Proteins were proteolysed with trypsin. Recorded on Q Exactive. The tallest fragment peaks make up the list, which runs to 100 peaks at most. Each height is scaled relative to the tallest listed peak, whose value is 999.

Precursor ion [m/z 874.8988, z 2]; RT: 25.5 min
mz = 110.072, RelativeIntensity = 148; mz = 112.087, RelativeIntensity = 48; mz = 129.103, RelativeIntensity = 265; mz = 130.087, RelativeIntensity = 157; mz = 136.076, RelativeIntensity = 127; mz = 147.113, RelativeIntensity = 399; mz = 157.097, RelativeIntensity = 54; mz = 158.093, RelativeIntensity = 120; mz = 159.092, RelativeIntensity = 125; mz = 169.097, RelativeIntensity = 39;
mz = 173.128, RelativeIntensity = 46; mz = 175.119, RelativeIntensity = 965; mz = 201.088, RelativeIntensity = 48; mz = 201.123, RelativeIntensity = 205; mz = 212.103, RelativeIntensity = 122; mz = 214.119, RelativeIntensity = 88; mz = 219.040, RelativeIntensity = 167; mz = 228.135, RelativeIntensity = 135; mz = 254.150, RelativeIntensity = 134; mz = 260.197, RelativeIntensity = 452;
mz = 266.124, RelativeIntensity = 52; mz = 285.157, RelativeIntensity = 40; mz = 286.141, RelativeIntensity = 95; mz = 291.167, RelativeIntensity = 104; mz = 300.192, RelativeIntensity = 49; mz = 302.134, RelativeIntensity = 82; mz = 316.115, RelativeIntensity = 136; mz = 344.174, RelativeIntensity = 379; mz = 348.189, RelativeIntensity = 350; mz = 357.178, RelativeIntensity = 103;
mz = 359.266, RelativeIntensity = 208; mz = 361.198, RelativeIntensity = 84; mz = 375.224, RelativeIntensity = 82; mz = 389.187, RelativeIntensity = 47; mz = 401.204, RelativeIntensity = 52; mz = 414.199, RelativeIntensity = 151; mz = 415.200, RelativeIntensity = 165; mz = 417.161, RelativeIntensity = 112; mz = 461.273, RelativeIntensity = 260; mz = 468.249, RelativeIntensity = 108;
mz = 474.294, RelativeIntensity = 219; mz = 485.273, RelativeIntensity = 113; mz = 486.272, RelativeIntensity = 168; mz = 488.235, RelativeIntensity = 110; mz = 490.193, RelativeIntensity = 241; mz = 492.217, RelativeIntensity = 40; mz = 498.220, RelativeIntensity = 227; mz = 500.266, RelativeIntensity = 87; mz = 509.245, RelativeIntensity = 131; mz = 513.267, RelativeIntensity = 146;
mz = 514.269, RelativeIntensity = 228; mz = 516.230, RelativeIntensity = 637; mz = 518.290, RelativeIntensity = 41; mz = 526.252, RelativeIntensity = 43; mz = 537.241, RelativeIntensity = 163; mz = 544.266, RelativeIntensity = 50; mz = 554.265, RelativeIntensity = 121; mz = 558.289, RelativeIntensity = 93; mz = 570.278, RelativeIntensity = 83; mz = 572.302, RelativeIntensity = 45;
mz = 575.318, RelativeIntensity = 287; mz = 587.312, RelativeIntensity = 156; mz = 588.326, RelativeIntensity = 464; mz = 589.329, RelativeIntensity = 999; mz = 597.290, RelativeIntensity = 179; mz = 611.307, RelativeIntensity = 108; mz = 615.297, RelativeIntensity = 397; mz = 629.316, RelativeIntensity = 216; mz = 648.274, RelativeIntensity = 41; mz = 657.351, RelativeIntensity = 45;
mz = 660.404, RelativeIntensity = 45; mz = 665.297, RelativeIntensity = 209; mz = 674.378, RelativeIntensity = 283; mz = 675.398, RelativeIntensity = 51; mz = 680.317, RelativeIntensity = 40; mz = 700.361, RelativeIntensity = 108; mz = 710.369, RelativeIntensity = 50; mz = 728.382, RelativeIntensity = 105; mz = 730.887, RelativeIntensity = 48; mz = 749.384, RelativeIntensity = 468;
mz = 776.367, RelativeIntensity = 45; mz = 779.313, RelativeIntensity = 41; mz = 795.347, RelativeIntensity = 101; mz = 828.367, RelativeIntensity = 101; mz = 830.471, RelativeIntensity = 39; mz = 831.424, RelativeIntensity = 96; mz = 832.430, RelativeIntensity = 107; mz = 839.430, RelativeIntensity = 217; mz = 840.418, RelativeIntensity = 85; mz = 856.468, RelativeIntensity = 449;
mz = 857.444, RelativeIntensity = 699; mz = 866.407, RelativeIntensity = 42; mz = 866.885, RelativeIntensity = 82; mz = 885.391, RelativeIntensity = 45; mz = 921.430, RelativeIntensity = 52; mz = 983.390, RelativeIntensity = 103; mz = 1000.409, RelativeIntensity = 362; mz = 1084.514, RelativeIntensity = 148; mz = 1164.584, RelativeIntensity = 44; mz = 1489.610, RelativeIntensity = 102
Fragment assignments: {"110.07": "immonium H", "129.10": "y1-H2O", "130.09": "y1-NH3", "136.08": "immonium Y", "147.11": "y1", "260.20": "y2", "286.14": "b3", "375.22": "y3", "509.25": "a5", "537.24": "b5", "648.27": "b6-NH3", "665.30": "b6", "749.38": "y6", "828.37": "b7", "885.39": "b8", "921.43": "y8", "983.39": "b9-NH3", "1000.41": "b9", "1084.51": "y9", "1489.61": "b13"}
Best candidate: DGLNHQYGDPNYDIK
Estimated probability: 99%
Theoretical neutral mass: 1747.7802 Da
Intensity explained: 22%
Residues the ladder does not order: D1-L3, N4-H5, P10-Y12